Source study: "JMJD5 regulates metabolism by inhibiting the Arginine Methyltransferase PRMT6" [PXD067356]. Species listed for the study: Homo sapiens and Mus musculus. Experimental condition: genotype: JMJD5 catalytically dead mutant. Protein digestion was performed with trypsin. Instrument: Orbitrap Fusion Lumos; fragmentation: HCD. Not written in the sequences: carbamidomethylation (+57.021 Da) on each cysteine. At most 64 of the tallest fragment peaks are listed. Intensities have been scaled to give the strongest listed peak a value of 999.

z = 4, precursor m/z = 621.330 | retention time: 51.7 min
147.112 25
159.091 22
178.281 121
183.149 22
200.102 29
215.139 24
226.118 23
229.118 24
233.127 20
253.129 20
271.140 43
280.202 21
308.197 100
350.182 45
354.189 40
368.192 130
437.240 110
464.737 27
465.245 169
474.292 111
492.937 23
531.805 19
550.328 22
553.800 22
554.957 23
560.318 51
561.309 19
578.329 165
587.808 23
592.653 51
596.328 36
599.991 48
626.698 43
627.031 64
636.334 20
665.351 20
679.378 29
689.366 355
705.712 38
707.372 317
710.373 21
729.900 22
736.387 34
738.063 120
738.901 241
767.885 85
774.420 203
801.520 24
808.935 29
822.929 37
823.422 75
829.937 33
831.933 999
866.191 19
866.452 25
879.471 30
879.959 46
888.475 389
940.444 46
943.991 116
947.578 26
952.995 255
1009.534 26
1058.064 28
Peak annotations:
147.112,y1
947.578,y7
474.292,y7 2+
531.805,y8 2+
596.328,y9 2+
689.366,y10 2+
738.901,y11 2+
492.937,y11 3+
774.420,y12 2+
831.933,y13 2+
554.957,y13 3+
888.475,y14 2+
592.653,y14 3+
952.995,y15 2+
1009.534,y16 2+
1058.064,y17 2+
705.712,y17 3+
738.063,y18 3+
553.800,y18 4+
200.102,b2
271.140,b3
368.192,b4
465.245,b5
578.329,b6
707.372,b7
587.808,y9-NH3 2+
729.900,y11-H2O 2+
822.929,y13-H2O 2+
823.422,y13-NH3 2+
879.471,y14-H2O 2+
879.959,y14-NH3 2+
943.991,y15-H2O 2+
253.129,b3-H2O
350.182,b4-H2O
560.318,b6-H2O
679.378,a7
229.118,internal-LD
308.197,internal-PPI
437.240,internal-PPIE
665.351,internal-PPIELD
159.091,W immonium
Matches:
1. QAAPPIELDAVWEDIRERFVK | high
PTMs: none; Molecular formula: C113H176N30O33; Theoretical neutral mass: 2481.3016 Da; Intensity explained: 85%; Cleavages seen: 14 of 20; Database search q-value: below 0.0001; Protein's organism: Homo sapiens; Order taken from the database: Q1-A2, I15-V20